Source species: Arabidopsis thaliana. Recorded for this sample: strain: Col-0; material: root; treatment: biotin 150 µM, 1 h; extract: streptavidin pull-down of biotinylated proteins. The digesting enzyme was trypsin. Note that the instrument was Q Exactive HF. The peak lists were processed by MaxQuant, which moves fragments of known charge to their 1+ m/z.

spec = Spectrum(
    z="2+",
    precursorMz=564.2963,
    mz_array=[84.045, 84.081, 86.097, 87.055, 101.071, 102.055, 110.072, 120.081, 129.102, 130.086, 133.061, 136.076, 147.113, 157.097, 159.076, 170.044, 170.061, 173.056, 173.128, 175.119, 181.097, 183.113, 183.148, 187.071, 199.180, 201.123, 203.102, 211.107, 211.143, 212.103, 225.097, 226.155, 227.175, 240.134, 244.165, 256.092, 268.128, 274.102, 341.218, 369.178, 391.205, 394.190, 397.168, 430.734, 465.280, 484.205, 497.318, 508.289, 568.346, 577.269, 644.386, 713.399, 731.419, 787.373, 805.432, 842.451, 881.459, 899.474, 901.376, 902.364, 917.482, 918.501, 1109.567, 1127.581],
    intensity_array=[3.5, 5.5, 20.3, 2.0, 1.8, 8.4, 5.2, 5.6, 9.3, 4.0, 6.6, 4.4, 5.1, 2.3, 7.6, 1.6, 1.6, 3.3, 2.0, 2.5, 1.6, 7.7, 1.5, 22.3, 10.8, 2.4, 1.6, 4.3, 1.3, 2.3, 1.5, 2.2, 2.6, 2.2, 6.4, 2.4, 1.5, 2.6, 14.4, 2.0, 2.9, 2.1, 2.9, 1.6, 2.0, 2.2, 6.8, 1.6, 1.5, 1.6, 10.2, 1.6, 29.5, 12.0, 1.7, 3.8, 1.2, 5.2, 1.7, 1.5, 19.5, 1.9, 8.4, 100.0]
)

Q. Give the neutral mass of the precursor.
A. That works out to 1126.578 Da: (m/z − 1.00728) × 2.

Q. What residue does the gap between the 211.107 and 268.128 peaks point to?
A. Spacing 57.021 -> glycine (G), residue mass 57.021.

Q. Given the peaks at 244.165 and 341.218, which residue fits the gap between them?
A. The distance between the peaks is 97.053, which fits the residue mass of proline (P), 97.053.

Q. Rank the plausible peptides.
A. [Gln->pyro-Glu]-QVGESFRPPK (99%)

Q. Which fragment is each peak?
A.
84.045  a1
84.081  Imm-K-NH3
101.071  Imm-Q
102.055  Imm-E
120.081  Imm-F
129.102  y1-H2O
130.086  y1-NH3
147.113  y1
183.113  a2
211.107  b2
226.155  y2-H2O
240.134  a3
244.165  y2
256.092  int GES-H2O
268.128  b3
274.102  int GES
341.218  y3
369.178  a4
391.205  int SFR
394.190  b7^2
397.168  b4
430.734  y7^2
484.205  b5
497.318  y4
644.386  y5
731.419  y6
787.373  b7
842.451  y7-H2O
899.474  y8-H2O
917.482  y8
1127.581  precursor

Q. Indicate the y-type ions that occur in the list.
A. y1, y2, y3, y4, y5, y6, y7 and y8.

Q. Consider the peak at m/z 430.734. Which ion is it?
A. The ion y7^2 accounts for m/z 430.734: the last 7 residues (ESFRPPK), charge 2+.

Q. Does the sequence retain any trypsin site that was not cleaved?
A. Missed cleavages: none.

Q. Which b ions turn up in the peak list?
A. b2, b3, b4, b5 and b7.